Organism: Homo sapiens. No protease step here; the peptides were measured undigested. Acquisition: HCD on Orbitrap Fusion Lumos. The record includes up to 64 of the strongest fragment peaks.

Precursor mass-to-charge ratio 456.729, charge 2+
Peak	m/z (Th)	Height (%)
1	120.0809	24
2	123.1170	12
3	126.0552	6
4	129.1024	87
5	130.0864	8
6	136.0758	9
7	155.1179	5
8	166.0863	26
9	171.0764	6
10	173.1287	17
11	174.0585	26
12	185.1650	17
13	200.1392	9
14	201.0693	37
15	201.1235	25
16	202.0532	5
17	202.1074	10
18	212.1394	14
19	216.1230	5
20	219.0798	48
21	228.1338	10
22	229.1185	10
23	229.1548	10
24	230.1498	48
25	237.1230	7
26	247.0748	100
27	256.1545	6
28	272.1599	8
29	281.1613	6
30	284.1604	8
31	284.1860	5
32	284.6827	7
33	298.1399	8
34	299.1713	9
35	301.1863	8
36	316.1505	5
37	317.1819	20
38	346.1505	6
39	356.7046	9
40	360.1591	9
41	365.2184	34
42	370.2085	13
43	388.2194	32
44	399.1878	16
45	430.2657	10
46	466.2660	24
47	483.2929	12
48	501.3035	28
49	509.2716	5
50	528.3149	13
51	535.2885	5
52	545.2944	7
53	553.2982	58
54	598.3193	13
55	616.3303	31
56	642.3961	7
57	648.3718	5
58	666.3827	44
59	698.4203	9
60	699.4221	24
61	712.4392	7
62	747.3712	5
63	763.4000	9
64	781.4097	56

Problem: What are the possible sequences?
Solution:
* MDLSTKAF [99%]

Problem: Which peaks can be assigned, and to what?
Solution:
- imm. F, 120.0809
- y1, 166.0863
- a2, 219.0798
- y2, 237.1230
- b2, 247.0748
- int. DLS-H2O, 298.1399
- int. STK-H2O, 299.1713
- int. TKA, 301.1863
- int. DLS, 316.1505
- int. STK, 317.1819
- b3, 360.1591
- y3, 365.2184
- int. STKA, 388.2194
- int. LSTK, 430.2657
- y4, 466.2660
- y5-H2O, 535.2885
- y5, 553.2982
- y6-H2O, 648.3718
- y6, 666.3827
- b7, 747.3712
- y7-H2O, 763.4000
- y7, 781.4097

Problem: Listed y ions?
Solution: y1, y2, y3, y4, y5, y6 and y7.